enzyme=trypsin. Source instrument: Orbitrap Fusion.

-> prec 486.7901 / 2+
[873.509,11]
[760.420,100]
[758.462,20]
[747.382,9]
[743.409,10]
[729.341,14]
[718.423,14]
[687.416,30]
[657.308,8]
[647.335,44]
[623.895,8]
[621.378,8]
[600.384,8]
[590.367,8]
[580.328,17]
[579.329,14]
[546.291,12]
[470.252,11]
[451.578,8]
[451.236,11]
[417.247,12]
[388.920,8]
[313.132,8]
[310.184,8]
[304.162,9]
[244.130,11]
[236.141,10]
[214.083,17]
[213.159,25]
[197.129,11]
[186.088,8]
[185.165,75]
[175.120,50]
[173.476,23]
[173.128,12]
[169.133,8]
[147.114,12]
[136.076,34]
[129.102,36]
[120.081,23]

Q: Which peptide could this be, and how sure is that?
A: VILTELER [firm, 99%]

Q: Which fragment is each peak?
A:
y1	175.120
a2	185.165
b2	213.159
y2	304.162
y3	417.247
y4	546.291
y5	647.335
y6	760.420
y7	873.509

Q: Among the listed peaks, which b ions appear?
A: b2.